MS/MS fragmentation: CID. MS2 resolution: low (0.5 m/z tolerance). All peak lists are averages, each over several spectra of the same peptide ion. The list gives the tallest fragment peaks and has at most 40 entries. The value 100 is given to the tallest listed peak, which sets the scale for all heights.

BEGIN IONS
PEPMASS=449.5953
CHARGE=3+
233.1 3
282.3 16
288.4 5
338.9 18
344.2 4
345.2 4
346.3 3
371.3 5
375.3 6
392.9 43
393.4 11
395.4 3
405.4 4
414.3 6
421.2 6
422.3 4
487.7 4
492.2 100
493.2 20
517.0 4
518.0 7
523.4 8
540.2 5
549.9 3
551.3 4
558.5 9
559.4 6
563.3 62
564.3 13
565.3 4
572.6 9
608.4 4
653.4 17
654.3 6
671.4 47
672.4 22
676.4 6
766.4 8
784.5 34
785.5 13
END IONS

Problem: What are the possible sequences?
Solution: TELLTLLAGM(+15.99)LR, probability 99%

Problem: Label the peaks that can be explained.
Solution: 282.3 (y5++), 338.9 (y6++), 344.2 (b3), 392.9 (b7++), 395.4 (y7++), 492.2 (y4), 493.2 (y4 isotope), 563.3 (y5), 564.3 (y5 isotope), 653.4 (b6-H2O), 654.3 (b6-H2O isotope), 671.4 (b6), 672.4 (b6 isotope), 676.4 (y6), 784.5 (b7), 785.5 (b7 isotope)

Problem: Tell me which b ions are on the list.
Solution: b3, b6 and b7.

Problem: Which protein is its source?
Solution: Valine--pyruvate aminotransferase (avtA, P09053), residues 77 to 88.